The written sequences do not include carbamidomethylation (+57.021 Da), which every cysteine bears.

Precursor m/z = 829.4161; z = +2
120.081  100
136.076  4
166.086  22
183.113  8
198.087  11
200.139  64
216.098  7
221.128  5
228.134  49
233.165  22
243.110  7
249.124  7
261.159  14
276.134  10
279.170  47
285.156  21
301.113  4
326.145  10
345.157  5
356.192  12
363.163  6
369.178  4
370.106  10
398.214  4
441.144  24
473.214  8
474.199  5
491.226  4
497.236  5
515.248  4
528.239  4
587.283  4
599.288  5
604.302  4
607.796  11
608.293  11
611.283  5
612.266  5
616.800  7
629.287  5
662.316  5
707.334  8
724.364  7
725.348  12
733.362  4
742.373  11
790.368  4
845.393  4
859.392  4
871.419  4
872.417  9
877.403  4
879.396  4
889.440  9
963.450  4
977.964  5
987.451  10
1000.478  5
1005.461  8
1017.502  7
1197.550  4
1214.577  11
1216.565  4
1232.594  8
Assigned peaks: {"166.086": "y1 +F", "279.170": "y2 +L", "228.134": "b2 +NL", "285.156": "b3 +G", "356.192": "b4 +A", "528.239": "b6 +GD", "629.287": "b7 +T", "742.373": "b8 +L", "889.440": "b9 +F", "1017.502": "b10 +Q", "1232.594": "b12 +NT", "261.159": "y2-H2O", "611.283": "b7-H2O", "612.266": "b7-NH3", "724.364": "b8-H2O", "725.348": "b8-NH3", "872.417": "b9-NH3", "1000.478": "b10-NH3", "1214.577": "b12-H2O", "200.139": "a2", "198.087": "internal NT-H2O", "216.098": "internal NT", "221.128": "internal TF-CO", "243.110": "internal QN", "249.124": "internal TF", "276.134": "internal FQ", "301.113": "internal GAGD", "345.157": "internal NTF-H2O", "363.163": "internal NTF", "491.226": "internal FQNT", "120.081": "immonium F"}
Proposed peptides: {"NLGAGDTLFQNTFLF": "secure"}
Modifications: none
Theoretical neutral mass: 1656.8148 Da
Error: +1.7 ppm
Backbone bonds with an ion: 11 of 14
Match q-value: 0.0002
Measured neutral mass: 1656.818 Da

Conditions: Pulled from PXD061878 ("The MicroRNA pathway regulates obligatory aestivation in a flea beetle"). Sample origin: Psylliodes chrysocephalus. Recorded for this sample: material: whole body, adult females (pool of 4). Proteins were proteolysed with trypsin. Acquisition details: instrument Q Exactive, fragmentation HCD.